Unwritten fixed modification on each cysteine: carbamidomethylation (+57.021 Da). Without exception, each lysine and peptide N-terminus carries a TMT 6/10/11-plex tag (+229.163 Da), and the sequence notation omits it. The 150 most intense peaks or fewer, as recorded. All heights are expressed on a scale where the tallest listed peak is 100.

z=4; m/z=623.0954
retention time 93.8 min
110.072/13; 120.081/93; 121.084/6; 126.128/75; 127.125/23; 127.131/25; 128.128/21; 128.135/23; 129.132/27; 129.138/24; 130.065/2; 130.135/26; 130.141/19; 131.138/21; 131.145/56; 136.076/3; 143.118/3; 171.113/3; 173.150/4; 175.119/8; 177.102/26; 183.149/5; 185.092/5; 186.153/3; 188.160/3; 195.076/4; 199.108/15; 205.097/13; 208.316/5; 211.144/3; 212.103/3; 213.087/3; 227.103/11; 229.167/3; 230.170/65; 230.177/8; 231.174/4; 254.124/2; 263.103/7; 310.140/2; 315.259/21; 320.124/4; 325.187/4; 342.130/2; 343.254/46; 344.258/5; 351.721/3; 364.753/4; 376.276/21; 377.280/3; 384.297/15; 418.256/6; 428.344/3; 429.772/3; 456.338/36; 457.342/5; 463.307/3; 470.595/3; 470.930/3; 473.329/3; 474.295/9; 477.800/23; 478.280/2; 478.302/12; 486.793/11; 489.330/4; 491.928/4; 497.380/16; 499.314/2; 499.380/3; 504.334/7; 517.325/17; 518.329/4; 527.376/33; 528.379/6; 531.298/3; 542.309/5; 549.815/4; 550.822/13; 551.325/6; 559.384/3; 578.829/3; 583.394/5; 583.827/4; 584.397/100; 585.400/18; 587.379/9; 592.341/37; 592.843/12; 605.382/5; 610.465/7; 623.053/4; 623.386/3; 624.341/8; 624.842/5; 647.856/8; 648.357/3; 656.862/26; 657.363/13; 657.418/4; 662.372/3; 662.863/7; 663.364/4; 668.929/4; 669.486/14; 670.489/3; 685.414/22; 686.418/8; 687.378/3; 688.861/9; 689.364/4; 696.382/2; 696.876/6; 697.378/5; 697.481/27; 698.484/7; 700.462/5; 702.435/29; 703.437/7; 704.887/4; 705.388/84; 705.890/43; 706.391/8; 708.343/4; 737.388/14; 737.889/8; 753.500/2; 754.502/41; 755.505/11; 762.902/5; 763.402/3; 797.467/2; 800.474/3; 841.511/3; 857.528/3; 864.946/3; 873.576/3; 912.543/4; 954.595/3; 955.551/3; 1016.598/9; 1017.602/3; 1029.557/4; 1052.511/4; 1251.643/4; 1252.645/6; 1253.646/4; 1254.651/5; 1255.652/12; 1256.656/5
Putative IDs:
1. ILAGLGFDPEM[+15.9949]QNRPTQK | 99%
Precursor mass error: +0.4 ppm | Intensity explained: 75% | Protein match: ATP-binding cassette sub-family F member 1 (ABCF1, Q8NE71) | Residues whose order the peaks leave open: F7-D8, E10-M11
Fragment annotation:
mz,ion
120.081,imm(F)
121.084,imm(F) isotope
126.128,reporter
127.125,reporter
127.131,reporter
128.128,reporter
128.135,reporter
129.132,reporter
129.138,reporter
130.135,reporter
130.141,reporter
131.138,reporter
131.145,reporter
143.118,GL-CO internal
171.113,GL internal
177.102,GF-CO internal
185.092,DP-CO internal
199.108,PT internal
205.097,GF internal
213.087,DP internal
227.103,PE internal
230.170,intact tag
231.174,intact tag isotope
263.103,FD internal
315.259,a1
320.124,GFD internal
342.130,DPE internal
343.254,b1
344.258,b1 isotope
351.721,y4(2+)
376.276,y1
377.280,y1 isotope
428.344,a2
429.772,y5(2+)
456.338,b2
457.342,b2 isotope
478.280,y6-NH3(2+)
486.793,y6(2+)
491.928,y10(3+)
499.380,a3
504.334,y2
527.376,b3
528.379,b3 isotope
542.309,y7-NH3(2+)
550.822,y7(2+)
551.325,y7(2+) isotope
584.397,b4
585.400,b4 isotope
605.382,y3
656.862,y9-CH4SO(2+)
657.363,y9-CH4SO(2+) isotope
669.486,a5
670.489,a5 isotope
685.414,y4-NH3
686.418,y4-NH3 isotope
688.861,y9(2+)
689.364,y9(2+) isotope
697.481,b5
698.484,b5 isotope
702.435,y4
703.437,y4 isotope
705.388,y10-CH4SO(2+)
705.890,y10-CH4SO(2+) isotope
706.391,y10-CH4SO(2+) 2nd isotope
737.388,y10(2+)
737.889,y10(2+) isotope
754.502,b6
755.505,b6 isotope
841.511,y5-NH3
955.551,y6-NH3
1016.598,b8
1017.602,b8 isotope

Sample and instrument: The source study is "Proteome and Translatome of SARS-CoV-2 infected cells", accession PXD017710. Material from Homo sapiens was analysed. Peptides were generated by digestion with trypsin. The spectra come from Q Exactive HF, and fragmentation was by HCD.